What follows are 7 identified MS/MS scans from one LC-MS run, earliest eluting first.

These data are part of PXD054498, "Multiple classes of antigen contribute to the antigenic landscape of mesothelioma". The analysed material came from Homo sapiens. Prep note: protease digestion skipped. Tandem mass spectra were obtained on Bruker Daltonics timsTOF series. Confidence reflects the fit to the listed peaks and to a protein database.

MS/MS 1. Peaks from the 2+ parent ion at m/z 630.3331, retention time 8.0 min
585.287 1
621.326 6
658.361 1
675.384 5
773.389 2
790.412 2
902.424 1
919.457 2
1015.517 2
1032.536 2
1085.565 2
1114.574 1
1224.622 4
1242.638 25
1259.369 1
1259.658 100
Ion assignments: 585.287: b5, 621.326: parent-H2O++, 658.361: y6-NH3, 675.384: y6, 790.412: y7, 902.424: y8-NH3, 919.457: y8, 1015.517: y9-NH3, 1032.536: y9, 1085.565: b10, 1114.574: y10-NH3, 1259.658: parent
Plausible peptides:
1. QVIEDSTGVRR - 0.99
Taxon: Homo sapiens

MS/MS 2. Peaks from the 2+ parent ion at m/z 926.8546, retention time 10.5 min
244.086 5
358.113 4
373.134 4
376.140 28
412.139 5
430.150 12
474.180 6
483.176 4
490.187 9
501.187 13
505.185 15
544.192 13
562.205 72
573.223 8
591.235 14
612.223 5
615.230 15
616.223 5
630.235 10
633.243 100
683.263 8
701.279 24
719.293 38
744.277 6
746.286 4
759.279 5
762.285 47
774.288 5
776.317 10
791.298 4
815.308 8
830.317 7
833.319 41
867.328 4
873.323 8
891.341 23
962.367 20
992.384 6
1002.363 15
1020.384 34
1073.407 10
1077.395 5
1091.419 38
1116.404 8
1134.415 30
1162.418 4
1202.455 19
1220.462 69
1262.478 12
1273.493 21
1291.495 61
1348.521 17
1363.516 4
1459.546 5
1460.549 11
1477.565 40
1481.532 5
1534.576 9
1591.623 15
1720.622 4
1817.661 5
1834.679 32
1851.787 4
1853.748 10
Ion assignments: 244.086: y2-H2O, 373.134: int. GDEA, 376.140: y4, 430.150: int. QGDE, 490.187: b4, 505.185: y5, 544.192: y6-H2O, 562.205: y6, 573.223: b5-H2O, 591.235: b5, 615.230: y7-H2O, 616.223: y7-NH3, 633.243: y7, 701.279: b6-H2O, 719.293: b6, 744.277: y8-H2O, 759.279: b7-NH3, 762.285: y8, 776.317: b7, 815.308: y9-H2O, 833.319: y9, 873.323: b8-H2O, 891.341: b8, 962.367: y10, 992.384: a9, 1002.363: b9-H2O, 1020.384: b9, 1073.407: b10-H2O, 1077.395: y11, 1091.419: b10, 1116.404: y12-H2O, 1134.415: y12, 1202.455: b11-H2O, 1220.462: b11, 1262.478: y13, 1273.493: b12-H2O, 1291.495: b12, 1348.521: b13, 1363.516: y14, 1459.546: b14-H2O, 1460.549: b14-NH3, 1477.565: b14, 1534.576: b15, 1591.623: b16, 1720.622: b17
Plausible peptides:
1. WTSDTQGDEAEAGEGGEN - 0.90
2. TWSDTQGDEAEAGEGGEN - 0.05
Taxon: Homo sapiens

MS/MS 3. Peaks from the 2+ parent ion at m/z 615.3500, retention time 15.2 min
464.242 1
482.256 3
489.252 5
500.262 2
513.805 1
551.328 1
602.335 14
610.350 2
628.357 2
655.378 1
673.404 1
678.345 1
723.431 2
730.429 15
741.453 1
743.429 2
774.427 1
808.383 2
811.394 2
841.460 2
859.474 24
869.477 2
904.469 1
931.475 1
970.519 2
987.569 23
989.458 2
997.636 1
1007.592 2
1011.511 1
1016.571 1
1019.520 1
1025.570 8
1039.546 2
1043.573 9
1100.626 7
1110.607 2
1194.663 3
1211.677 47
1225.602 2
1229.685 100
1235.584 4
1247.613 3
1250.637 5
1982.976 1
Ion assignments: 482.256: b4-H2O, 489.252: y3, 500.262: b4, 602.335: y4, 610.350: b5-H2O, 628.357: b5, 723.431: b6-H2O, 730.429: y5, 741.453: b6, 841.460: y6-H2O, 859.474: y6, 869.477: b7, 970.519: y7-NH3, 987.569: y7, 1007.592: b8-H2O, 1025.570: b8, 1100.626: y8, 1229.685: parent
Plausible peptides:
1. ELKEKIQRW - 0.99
Taxon: Homo sapiens

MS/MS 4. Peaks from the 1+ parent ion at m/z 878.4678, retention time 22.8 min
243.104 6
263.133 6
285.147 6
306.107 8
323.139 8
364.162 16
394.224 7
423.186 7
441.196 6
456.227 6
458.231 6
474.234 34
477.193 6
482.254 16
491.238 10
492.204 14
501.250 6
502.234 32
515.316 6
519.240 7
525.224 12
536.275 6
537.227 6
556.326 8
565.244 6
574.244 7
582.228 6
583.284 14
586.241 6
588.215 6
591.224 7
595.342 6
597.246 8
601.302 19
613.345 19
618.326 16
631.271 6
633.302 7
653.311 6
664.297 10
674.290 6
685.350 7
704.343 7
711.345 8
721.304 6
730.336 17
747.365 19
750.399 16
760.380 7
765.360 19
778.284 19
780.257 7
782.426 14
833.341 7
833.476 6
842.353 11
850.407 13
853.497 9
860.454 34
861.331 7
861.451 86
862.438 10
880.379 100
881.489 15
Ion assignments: 323.139: b3, 501.250: b5-H2O, 502.234: b5-NH3, 556.326: y5, 595.342: y6-H2O, 601.302: b6-NH3, 613.345: y6, 618.326: b6, 730.336: b7-NH3, 747.365: b7, 750.399: y7, 860.454: parent-H2O
Plausible peptides:
1. QHGPVVEL - 0.99
Taxon: Homo sapiens

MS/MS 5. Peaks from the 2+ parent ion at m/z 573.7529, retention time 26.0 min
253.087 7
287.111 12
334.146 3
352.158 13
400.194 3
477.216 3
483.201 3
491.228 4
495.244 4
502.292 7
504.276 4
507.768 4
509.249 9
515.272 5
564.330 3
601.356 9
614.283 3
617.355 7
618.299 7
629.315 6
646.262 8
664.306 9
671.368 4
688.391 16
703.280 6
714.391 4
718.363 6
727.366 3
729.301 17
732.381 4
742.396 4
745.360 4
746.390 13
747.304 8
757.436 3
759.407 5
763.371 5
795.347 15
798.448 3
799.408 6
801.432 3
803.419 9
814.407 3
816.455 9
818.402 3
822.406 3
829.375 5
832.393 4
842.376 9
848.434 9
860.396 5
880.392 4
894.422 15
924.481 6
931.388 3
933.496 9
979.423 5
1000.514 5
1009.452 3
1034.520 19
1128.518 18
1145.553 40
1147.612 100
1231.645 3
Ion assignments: 253.087: b2, 287.111: y2, 334.146: b3-H2O, 352.158: b3, 400.194: y3, 483.201: b4, 646.262: b5, 664.306: y5, 729.301: b6-H2O, 747.304: b6, 795.347: y6, 832.393: a7, 842.376: b7-H2O, 860.396: b7, 894.422: y7, 979.423: b8-H2O
Plausible peptides:
1. DHVMYTIHM - 0.99

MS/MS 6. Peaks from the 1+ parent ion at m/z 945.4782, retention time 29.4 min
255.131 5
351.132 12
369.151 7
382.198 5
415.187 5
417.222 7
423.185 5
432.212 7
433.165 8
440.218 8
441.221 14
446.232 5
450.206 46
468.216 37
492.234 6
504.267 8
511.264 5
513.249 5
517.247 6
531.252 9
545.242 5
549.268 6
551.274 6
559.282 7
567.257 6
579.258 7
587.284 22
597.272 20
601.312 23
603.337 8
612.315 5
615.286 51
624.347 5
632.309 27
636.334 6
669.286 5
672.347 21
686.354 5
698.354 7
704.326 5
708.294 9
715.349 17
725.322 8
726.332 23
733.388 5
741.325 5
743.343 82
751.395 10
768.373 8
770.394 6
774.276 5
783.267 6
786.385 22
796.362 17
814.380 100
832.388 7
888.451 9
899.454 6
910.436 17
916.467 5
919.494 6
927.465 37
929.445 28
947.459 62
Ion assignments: 369.151: b4, 440.218: a5, 446.232: int. VFQA, 450.206: b5-H2O, 468.216: b5, 587.284: a6, 597.272: b6-H2O, 615.286: b6, 715.349: a7, 733.388: y7-H2O, 743.343: b7, 751.395: y7, 786.385: a8, 796.362: b8-H2O, 814.380: b8, 888.451: y8, 927.465: parent-H2O
Plausible peptides:
1. GHSSVFQAL - 0.99
Taxon: Homo sapiens

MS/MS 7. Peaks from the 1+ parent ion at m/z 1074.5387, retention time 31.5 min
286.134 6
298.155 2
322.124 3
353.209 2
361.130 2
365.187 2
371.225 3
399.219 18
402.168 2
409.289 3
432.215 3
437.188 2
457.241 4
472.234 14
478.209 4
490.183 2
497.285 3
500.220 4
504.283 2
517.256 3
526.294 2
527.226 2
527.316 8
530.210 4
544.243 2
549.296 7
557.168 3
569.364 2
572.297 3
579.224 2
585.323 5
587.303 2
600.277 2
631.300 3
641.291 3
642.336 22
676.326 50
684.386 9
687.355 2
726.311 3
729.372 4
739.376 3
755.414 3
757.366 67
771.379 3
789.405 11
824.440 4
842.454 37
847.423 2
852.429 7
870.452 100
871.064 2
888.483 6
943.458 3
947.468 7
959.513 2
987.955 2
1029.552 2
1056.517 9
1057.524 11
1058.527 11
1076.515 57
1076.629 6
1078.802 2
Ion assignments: 286.134: b3, 371.225: a4, 399.219: b4, 472.234: int. IKDD, 527.316: b5, 530.210: y4-H2O, 642.336: b6, 676.326: y5, 729.372: a7, 757.366: b7, 789.405: y6, 842.454: a8, 852.429: b8-H2O, 870.452: b8, 888.483: y7, 1056.517: parent-H2O, 1057.524: parent-NH3, 1058.527: parent-NH3 isotope
Plausible peptides:
1. GEVIKDDIW - 0.99
Taxon: Homo sapiens